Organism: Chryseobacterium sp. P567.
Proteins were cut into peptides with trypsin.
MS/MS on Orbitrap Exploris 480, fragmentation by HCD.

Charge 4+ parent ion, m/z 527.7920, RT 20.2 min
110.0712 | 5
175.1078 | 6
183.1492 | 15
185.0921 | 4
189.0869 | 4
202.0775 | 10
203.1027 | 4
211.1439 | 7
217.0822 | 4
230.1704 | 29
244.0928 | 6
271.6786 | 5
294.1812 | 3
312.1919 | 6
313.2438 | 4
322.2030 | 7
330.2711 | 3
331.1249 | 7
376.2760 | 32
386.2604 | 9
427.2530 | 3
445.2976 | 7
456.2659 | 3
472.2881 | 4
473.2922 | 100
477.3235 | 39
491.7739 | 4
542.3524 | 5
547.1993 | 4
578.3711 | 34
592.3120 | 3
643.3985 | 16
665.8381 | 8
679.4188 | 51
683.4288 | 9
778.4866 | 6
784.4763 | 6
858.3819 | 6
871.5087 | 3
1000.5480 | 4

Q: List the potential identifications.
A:
- DK(+229.16)PLTSESNEVTTTK(+229.16) (very high)

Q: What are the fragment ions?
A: y1 (376.2760), y2 (477.3235), y3 (578.3711), y4 (679.4188), y5 (778.4866), b2 (473.2922), b4 (683.4288), b5 (784.4763), b6 (871.5087), b7 (1000.5480), b10++ (665.8381), b2-NH3 (456.2659), b6-H2O++ (427.2530), b7-H2O++ (491.7739), b9-H2O++ (592.3120), a2 (445.2976), a3 (542.3524), int. TT-CO (175.1078), int. PL-CO (183.1492), int. TT-H2O (185.0921), int. TS (189.0869), int. TT (203.1027), int. PL (211.1439), int. SE (217.0822), int. NE (244.0928), int. PLT-H2O (294.1812), int. PLT (312.1919), int. ESN (331.1249), tag ion (230.1704)

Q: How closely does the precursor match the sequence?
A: The theoretical value, m/z 527.7926, yields a relative error of -1.2 ppm.

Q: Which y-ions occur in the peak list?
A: y1, y2, y3, y4 and y5.